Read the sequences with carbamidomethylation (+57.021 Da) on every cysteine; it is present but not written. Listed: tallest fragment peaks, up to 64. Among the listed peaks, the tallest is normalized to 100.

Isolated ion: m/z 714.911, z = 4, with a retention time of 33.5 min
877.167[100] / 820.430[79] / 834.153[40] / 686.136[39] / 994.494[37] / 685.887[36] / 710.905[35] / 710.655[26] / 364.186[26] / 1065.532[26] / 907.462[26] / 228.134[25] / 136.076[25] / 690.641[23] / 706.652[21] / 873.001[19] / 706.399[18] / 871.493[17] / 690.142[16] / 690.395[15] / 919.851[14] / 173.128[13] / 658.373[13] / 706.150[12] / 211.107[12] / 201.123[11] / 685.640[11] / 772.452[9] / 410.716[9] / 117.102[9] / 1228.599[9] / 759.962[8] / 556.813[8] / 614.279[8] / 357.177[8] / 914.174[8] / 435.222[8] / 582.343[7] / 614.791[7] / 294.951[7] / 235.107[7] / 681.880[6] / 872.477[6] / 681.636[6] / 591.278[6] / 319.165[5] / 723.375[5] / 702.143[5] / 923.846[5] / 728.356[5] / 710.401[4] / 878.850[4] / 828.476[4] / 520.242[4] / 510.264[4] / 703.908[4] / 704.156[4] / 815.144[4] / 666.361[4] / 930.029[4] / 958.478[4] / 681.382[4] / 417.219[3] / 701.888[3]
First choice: VQEGKARKTNPEIQSTLRKRLYLQ 90%
Modified residues: none
Calculated mass: 2855.6094 Da
Explained intensity: 42%
Bonds covered: 8 of 23
Organism: Homo sapiens
Stretches of unproven order: A6-T9, P11-E12, I13-Q24
Interpreted peaks:
877.167[100] y22+++ / 820.430[79] ? / 834.153[40] y21+++ / 686.136[39] ? / 994.494[37] ? / 685.887[36] ? / 710.905[35] prec-NH3++++ M+1 / 710.655[26] prec-NH3++++ / 364.186[26] ? / 1065.532[26] ? / 907.462[26] ? / 228.134[25] b2 / 136.076[25] imm. Y / 690.641[23] y23++++ M+2 / 706.652[21] ? / 873.001[19] y14++ / 706.399[18] ? / 871.493[17] ? / 690.142[16] y23++++ / 690.395[15] y23++++ M+1 / 919.851[14] y23+++ / 173.128[13] ? / 658.373[13] ? / 706.150[12] ? / 211.107[12] b2-NH3 / 201.123[11] ? / 685.640[11] ? / 772.452[9] y19+++ / 410.716[9] ? / 117.102[9] ? / 1228.599[9] ? / 759.962[8] y12++ / 556.813[8] b10++ / 614.279[8] ? / 357.177[8] b3 / 914.174[8] ? / 435.222[8] ? / 582.343[7] y14+++ / 614.791[7] ? / 294.951[7] ? / 235.107[7] ? / 681.880[6] ? / 872.477[6] ? / 681.636[6] ? / 591.278[6] ? / 319.165[5] ? / 723.375[5] ? / 702.143[5] ? / 923.846[5] ? / 728.356[5] ? / 710.401[4] prec-H2O++++ / 878.850[4] ? / 828.476[4] ? / 520.242[4] ? / 510.264[4] ? / 703.908[4] ? / 704.156[4] ? / 815.144[4] y20+++ / 666.361[4] ? / 930.029[4] y15++ / 958.478[4] ? / 681.382[4] ? / 417.219[3] ? / 701.888[3] ?

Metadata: Species: Homo sapiens. Ions fragmented via HCD.